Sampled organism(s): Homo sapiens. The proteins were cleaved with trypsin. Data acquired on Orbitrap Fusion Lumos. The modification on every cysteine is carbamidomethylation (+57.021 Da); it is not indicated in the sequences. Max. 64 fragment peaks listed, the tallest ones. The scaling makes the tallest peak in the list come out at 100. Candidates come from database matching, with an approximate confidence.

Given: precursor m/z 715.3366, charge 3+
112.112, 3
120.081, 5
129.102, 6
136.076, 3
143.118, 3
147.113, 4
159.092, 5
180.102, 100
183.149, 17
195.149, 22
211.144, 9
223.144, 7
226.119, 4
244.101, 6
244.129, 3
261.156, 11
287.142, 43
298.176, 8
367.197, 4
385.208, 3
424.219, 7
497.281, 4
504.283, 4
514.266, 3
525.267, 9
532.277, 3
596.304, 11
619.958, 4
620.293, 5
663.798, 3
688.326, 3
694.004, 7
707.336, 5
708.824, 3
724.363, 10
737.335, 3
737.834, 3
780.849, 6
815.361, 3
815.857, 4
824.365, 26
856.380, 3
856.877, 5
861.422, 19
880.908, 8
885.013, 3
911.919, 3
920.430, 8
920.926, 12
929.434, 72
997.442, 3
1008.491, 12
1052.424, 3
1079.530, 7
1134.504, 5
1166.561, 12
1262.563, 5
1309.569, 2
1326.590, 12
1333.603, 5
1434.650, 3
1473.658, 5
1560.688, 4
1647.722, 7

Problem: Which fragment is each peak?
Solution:
mz,ion
147.113,y1 +K
261.156,y2 +N
424.219,y3 +Y
525.267,y4 +T
596.304,y5 +A
724.363,y6 +Q
861.422,y7 +H
1008.491,y8 +F
1079.530,y9 +A
1166.561,y10 +S
1326.590,y11 +C
663.798,y11 2+
1473.658,y12 +F
737.335,y12 2+
1560.688,y13 +S
780.849,y13 2+
1647.722,y14 +S
824.365,y14 2+
880.908,y15 2+ +L
929.434,y16 2+ +P
619.958,y16 3+
287.142,b2 +(+26)-LM(ox)
497.281,b4 +PL
129.102,y1-H2O
244.129,y2-NH3
707.336,y6-NH3
1309.569,y11-NH3
815.361,y14-H2O 2+
815.857,y14-NH3 2+
920.430,y16-H2O 2+
920.926,y16-NH3 2+
223.144,b2-CH4SO
112.112,a1
694.004,parent-CH4SO 3+
183.149,int. PL-CO
211.144,int. PL
298.176,int. PLS
385.208,int. PLSS
532.277,int. PLSSF
120.081,F immonium
136.076,Y immonium
620.293,y16 3+ 13C
737.834,y12 2+ 13C

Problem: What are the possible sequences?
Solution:
#1 (+26)-LM(ox)PLSSFCSAFHQATYNK (highly likely)